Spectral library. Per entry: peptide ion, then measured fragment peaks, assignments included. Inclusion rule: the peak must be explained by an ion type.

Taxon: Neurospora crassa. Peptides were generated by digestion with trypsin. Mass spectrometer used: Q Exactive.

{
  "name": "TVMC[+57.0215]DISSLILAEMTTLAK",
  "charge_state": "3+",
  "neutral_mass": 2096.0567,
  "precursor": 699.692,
  "data": [[104.053,207,"M immonium"],[129.103,721,"y1-H2O"],[130.087,341,"y1-NH3"],[147.113,599,"y1"],[173.129,999,"a2"],[201.124,608,"b2"],[218.151,650,"y2"],[331.234,279,"y3"],[389.148,188,"internal C[+57.0215]DI"],[407.108,450,"internal MC[+57.0215]D"],[432.283,247,"y4"],[533.331,361,"y5"],[607.221,227,"b5"],[664.369,241,"y6"],[793.404,403,"y7"],[864.456,566,"y8"],[977.535,443,"y9"]]
}
Conf.: 99%